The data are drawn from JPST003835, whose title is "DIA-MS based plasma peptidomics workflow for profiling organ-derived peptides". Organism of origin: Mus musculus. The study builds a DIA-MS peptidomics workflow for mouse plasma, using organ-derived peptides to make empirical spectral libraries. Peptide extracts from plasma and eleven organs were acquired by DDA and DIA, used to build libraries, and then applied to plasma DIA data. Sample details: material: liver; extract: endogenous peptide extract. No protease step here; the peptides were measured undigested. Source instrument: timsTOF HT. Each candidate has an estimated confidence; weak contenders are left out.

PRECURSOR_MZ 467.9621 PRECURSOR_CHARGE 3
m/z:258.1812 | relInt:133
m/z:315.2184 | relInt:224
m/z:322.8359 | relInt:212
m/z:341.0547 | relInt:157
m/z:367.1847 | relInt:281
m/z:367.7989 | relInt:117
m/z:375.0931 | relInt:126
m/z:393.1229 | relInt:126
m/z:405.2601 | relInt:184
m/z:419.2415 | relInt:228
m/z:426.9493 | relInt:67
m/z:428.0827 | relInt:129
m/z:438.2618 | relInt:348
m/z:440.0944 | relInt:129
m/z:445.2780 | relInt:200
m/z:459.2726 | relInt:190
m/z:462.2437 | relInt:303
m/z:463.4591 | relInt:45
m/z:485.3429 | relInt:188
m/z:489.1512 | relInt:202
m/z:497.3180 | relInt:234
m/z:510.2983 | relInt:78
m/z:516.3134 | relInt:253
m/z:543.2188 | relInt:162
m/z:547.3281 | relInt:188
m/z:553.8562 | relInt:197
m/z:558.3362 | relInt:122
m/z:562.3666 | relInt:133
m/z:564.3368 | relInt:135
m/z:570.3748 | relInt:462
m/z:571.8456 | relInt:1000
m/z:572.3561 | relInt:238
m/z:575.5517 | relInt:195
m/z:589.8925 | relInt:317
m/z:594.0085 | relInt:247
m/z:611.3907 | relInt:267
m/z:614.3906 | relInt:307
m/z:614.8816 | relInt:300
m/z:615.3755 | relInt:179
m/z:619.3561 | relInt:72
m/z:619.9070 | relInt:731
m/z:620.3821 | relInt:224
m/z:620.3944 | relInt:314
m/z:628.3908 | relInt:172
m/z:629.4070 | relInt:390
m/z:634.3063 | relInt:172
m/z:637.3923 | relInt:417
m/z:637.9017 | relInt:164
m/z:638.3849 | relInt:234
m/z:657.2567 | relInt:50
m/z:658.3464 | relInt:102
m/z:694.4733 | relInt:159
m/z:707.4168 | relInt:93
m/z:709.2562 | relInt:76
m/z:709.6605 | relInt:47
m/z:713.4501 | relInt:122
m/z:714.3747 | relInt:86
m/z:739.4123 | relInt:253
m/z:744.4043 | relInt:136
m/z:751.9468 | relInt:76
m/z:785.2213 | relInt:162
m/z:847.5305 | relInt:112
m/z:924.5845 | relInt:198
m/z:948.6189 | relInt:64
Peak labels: y4 = 485.3429, y10^2+ = 570.3748, y11^2+ = 619.9070, b8^2+ = 459.2726, b10^2+ = 571.8456, b11^2+ = 628.3908, y11-NH3^2+ = 611.3907, b7-NH3 = 744.4043
Ranked matches: {"YVARLSARPKIK": 0.90}
Molecular formula: C64H112N20O15; Precursor error: +2.0 ppm; Matched intensity: 24%; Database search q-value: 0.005; Measured neutral mass: 1400.864 Da; Residues the ladder does not order: A3-R8, P9-K10